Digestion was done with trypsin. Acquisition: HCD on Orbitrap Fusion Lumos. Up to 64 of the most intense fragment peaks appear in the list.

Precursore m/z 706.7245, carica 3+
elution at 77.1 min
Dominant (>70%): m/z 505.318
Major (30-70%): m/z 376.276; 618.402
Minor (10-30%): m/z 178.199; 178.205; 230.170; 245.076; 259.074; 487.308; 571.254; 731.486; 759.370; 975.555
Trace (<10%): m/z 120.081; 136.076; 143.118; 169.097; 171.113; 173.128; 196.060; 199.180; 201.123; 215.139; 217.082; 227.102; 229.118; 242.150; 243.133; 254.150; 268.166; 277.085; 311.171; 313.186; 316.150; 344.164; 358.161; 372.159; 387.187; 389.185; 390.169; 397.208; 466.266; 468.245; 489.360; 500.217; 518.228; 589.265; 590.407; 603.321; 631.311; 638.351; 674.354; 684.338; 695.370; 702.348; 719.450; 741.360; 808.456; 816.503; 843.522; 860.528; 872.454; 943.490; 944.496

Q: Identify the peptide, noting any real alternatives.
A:
- EM[Oxidation]LQALGLASIDELIEK[TMT6plex]: 0.99

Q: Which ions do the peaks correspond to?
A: 376.276 -> y1 | 505.318 -> y2 | 618.402 -> y3 | 731.486 -> y4 | 860.528 -> y5 | 975.555 -> y6 | 277.085 -> b2 | 390.169 -> b3 | 518.228 -> b4 | 589.265 -> b5 | 702.348 -> b6 | 759.370 -> b7 | 872.454 -> b8 | 943.490 -> b9 | 487.308 -> y2-H2O | 259.074 -> b2-H2O | 372.159 -> b3-H2O | 500.217 -> b4-H2O | 571.254 -> b5-H2O | 638.351 -> b6-CH4SO | 684.338 -> b6-H2O | 695.370 -> b7-CH4SO | 741.360 -> b7-H2O | 808.456 -> b8-CH4SO | 674.354 -> a6 | 143.118 -> int(LG-CO) | 171.113 -> int(LG) | 173.128 -> int(SI-CO) | 201.123 -> int(SI) | 215.139 -> int(EL-CO) | 217.082 -> int(DE-CO) | 229.118 -> int(ID) | 242.150 -> int(LQ) | 243.133 -> int(EL) | 245.076 -> int(DE) | 313.186 -> int(LQA) | 316.150 -> int(SID) | 358.161 -> int(IDE) | 387.187 -> int(ASID) | 389.185 -> int(M[Oxidation]LQ) | 230.170 -> whole tag | 944.496 -> b9 13C

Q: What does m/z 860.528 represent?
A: The peak at m/z 860.528 is assigned to y5, which represents the last 5 residues (ELIEK), charge 1+.

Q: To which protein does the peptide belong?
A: Glycine dehydrogenase (decarboxylating), mitochondrial (Gldc, Q91W43), residues 82 to 98.

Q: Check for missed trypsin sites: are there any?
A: Missed cleavages: none.

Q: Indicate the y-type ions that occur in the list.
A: y1, y2, y3, y4, y5 and y6.